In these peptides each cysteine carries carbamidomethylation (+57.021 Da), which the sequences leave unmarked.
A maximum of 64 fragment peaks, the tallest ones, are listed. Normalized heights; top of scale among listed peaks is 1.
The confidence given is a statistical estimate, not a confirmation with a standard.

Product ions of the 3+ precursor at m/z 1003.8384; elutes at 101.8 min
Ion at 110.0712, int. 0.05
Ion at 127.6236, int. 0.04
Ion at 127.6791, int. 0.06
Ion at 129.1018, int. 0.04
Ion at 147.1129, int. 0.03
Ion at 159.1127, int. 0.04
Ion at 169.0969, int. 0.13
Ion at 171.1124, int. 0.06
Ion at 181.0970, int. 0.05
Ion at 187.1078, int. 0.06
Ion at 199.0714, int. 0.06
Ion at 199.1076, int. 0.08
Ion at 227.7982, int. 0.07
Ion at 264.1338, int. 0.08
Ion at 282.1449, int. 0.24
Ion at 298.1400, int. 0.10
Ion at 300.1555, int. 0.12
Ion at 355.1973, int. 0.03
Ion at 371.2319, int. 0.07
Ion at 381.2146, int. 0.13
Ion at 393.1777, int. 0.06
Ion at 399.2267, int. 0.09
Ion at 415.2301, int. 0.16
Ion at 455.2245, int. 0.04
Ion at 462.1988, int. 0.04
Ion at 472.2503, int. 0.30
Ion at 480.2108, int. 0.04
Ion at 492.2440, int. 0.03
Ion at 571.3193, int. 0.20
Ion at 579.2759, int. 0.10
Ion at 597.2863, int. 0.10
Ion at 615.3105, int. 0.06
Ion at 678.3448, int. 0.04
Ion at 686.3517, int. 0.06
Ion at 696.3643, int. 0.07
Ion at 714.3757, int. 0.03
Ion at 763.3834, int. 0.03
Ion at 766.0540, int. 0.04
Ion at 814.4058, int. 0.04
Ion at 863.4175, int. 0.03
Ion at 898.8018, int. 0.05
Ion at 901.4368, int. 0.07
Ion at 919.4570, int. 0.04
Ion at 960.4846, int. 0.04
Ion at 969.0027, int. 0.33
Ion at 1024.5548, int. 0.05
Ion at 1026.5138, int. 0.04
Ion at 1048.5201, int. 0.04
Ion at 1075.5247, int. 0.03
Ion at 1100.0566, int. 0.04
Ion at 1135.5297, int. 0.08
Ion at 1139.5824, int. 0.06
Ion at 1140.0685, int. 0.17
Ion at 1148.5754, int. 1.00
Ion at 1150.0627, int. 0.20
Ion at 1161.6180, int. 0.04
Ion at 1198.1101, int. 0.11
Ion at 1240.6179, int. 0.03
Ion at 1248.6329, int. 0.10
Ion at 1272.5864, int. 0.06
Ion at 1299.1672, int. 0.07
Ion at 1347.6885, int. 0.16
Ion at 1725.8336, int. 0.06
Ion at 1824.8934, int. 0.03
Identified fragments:
110.07  immonium H
129.10  y1-18
147.11  y1
159.11  a2
169.10  b2-18
171.11  PT-28 internal
181.10  PT-18 internal
187.11  b2
199.11  PT internal
282.14  PTT-18 internal
298.14  b3-18
300.16  PTT internal
399.23  PTTV internal
415.23  y4
455.22  y5-17
472.25  y5
571.32  y6
597.29  b6-18
686.35  y7
696.36  b7-18
714.38  b7
814.41  y8
901.44  y9
919.46  y18(2+)
960.48  y19-17(2+)
969.00  y19(2+)
1026.51  y20(2+)
1048.52  y10
1100.06  y21(2+)
1135.53  y11
1139.58  y22-18(2+)
1140.07  y22-17(2+)
1148.58  y22(2+)
1198.11  y23(2+)
1248.63  y24(2+)
1272.59  y12
1299.17  y25(2+)
1347.69  y26(2+)
Best hit: VSEPTTVPFDVRPGGVVHSFSQDVGPGNK (prob. 0.99)
Modified residues: none
Calculated monoisotopic mass: 3008.4992 Da
Cleavages seen: 20 of 28
From protein: Myeloid-derived growth factor (Mydgf, Q9CPT4)
Organism: Mus musculus
Cleavage: one end was not made by the enzyme
Residues whose order the peaks leave open: V1-S2, R12-V17, P26-N28

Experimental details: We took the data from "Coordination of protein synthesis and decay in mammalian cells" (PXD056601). The sample comes from Mus musculus. Peptides were generated by digestion with trypsin. How were the spectra acquired? On Orbitrap Exploris 480, using HCD.